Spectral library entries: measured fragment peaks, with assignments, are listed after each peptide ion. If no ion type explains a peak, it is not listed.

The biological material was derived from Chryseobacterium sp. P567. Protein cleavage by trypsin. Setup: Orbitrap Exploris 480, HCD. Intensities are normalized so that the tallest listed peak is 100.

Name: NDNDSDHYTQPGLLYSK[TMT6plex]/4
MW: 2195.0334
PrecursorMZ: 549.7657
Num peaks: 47
110.071 9 imm. H
136.076 100 imm. Y
155.082 20 PG internal
212.067 1 b2-H2O
213.051 1 b2-NH3
223.108 4 YS-CO internal
226.118 2 QP internal
230.077 10 b2
230.113 2 TQ internal
230.170 15 tag ion
232.157 1 y2++
249.160 8 LY-CO internal
251.102 2 YS internal
268.166 7 PGL internal
277.155 1 LY internal
283.140 2 QPG internal
313.689 2 y3++
327.094 1 b3-NH3
376.276 34 y1
445.298 3 y2-H2O
463.308 97 y2
522.687 4 b9-H2O++
530.236 2 HYTQ internal
531.694 2 b9++
586.716 6 b10-H2O++
587.210 5 b10-NH3++
595.721 4 b10++
608.361 6 y3-H2O
626.371 70 y3
644.249 1 b11++
663.752 3 b12-H2O++
672.758 5 b12++
721.445 2 y4-H2O
739.455 11 y4
770.268 2 a7
781.241 2 b7-NH3
798.264 4 b7
933.336 2 a8
961.334 7 b8
1044.363 6 b9-H2O
1062.375 8 b9
1172.429 7 b10-H2O
1173.417 5 b10-NH3
1190.434 18 b10
1327.485 2 b12-NH3
1344.509 7 b12
1457.593 1 b13
Estimated probability: 0.99

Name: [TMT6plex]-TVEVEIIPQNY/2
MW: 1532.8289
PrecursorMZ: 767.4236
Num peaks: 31
136.076 10 imm. Y
182.081 6 y1
198.124 9 PQ-CO internal
226.119 48 PQ internal
230.170 11 tag ion
243.109 3 QN internal
278.113 1 y2-H2O
279.097 5 y2-NH3
296.124 5 y2
331.218 6 b1
340.161 14 PQN internal
402.291 1 a2
406.172 5 y3-H2O
407.155 3 y3-NH3
424.182 3 y3
430.286 6 b2
503.224 1 y4-H2O
504.209 11 y4-NH3
521.235 24 y4
531.334 2 a3
559.329 20 b3
630.402 3 a4
658.397 18 b4
759.445 8 a5
769.426 1 b5-H2O
787.439 100 b5
872.528 10 a6
882.513 2 b6-H2O
900.523 68 b6
985.614 4 a7
1013.607 24 b7
Estimated probability: 0.99